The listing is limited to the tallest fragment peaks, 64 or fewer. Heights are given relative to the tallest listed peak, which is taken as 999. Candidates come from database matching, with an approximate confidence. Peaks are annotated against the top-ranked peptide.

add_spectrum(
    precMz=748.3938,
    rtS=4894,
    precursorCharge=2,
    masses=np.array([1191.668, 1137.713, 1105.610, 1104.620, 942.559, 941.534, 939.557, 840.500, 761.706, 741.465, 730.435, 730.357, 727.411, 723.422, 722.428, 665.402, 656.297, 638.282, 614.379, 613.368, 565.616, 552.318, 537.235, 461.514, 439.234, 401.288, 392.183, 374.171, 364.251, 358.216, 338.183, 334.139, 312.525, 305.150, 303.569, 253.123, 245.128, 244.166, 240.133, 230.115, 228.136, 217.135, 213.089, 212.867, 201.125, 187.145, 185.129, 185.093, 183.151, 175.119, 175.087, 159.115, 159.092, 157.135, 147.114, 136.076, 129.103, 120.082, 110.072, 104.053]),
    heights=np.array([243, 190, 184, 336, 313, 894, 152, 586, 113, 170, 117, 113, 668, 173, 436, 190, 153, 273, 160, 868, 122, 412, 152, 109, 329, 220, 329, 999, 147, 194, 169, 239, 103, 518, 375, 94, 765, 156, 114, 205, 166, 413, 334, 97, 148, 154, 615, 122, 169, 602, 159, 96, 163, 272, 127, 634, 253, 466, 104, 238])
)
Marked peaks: 175.119 [y1 +R] | 401.288 [y3 +LI] | 613.368 [y5 +PD] | 727.411 [y6 +N] | 840.500 [y7 +L] | 941.534 [y8 +T] | 1104.620 [y9 +Y] | 305.150 [b2 +[+27.9949]-YL] | 392.183 [b3 +S] | 656.297 [b5 +YT] | 374.171 [b3-H2O] | 537.235 [b4-H2O] | 638.282 [b5-H2O] | 185.093 [internal PD-CO] | 201.125 [internal LS] | 213.089 [internal PD] | 228.136 [internal LN] | 136.076 [immonium Y]
Peptide call: [+27.9949]-YLSYTLNPDLIR (strong, 90%)
Modifications: formylation on the N-terminus
Error: +0.8 ppm
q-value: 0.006
From protein: Aminopeptidase N (ANPEP, P79098)
Measured neutral mass: 1494.773 Da
Residues whose order the peaks leave open: Y1-L2, P8-D9

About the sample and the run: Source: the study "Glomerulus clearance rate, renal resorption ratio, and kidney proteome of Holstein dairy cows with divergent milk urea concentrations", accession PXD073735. Sample organism: Bos taurus. Experimental condition: strain: German Holstein; material: kidney cortex and medulla; medium: total mixed ration, 15% crude protein. The enzyme used for digestion was trypsin. Spectrometer: Q Exactive HF.